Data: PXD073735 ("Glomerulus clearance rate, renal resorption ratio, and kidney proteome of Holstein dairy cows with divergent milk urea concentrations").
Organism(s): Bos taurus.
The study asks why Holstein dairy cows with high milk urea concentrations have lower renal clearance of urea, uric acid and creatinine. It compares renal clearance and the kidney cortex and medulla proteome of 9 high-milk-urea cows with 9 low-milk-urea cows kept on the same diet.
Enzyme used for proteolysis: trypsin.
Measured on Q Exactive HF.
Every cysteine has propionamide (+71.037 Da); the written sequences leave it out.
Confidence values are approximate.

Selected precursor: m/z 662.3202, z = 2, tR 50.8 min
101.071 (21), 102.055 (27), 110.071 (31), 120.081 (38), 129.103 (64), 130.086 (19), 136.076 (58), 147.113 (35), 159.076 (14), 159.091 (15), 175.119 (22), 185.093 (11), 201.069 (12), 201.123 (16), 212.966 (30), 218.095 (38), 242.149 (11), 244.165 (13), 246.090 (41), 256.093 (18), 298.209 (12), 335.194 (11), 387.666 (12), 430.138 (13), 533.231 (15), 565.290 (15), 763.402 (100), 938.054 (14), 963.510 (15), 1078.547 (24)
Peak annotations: y1 = 147.113; y3 = 335.194; y7 = 763.402; y9 = 963.510; y10 = 1078.547; b2 = 246.090; y1-H2O = 129.103; y1-NH3 = 130.086; b4-H2O = 430.138; a2 = 218.095
Plausible peptides:
1) ACDSLPSIMTSK: 90%
Molecular formula: C54H94N14O20S2
Monoisotopic mass: 1322.6210 Da
Precursor error: +3.6 ppm
Matched intensity: 47%
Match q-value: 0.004
Species: Bos taurus
Residues the ladder does not order: A1-C2, S4-L5, P6-M9, T10-S11